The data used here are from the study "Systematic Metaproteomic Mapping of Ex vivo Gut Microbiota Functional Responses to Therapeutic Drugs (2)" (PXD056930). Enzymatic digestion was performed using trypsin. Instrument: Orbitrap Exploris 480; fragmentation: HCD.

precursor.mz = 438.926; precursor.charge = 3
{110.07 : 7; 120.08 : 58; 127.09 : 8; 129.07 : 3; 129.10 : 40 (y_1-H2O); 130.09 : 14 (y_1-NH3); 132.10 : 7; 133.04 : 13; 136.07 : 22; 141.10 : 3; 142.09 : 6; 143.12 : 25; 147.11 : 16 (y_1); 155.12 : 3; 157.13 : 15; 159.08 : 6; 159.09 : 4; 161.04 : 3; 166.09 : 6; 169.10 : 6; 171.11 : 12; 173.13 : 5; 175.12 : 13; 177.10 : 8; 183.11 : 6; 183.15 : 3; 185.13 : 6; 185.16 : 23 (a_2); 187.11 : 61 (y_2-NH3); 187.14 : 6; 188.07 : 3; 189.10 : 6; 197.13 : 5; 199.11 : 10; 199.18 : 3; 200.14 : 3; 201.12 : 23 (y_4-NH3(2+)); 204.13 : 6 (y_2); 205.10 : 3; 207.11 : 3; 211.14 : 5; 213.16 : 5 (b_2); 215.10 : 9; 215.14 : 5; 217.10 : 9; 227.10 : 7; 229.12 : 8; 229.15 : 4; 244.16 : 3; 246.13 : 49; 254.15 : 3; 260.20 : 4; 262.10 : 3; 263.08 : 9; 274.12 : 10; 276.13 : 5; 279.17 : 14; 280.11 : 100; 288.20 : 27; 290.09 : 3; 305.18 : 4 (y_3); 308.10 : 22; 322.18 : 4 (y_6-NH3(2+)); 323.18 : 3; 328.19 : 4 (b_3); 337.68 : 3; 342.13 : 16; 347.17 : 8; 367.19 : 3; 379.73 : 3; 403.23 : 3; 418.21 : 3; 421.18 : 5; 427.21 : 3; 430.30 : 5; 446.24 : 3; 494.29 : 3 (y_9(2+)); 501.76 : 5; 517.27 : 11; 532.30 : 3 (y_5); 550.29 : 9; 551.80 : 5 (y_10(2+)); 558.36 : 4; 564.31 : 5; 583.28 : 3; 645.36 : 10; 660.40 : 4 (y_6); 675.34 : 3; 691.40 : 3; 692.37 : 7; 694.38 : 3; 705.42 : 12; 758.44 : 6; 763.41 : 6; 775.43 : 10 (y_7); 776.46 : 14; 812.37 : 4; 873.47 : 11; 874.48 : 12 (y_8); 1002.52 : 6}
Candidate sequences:
* LVDLVDKNLTGK [99%]
Formula: C58H103N15O19 | Matched intensity: 24% | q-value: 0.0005 | Measured neutral mass: 1313.756 Da | Termini: one end was not made by the enzyme | Order taken from the database: L1-V2, N8-L9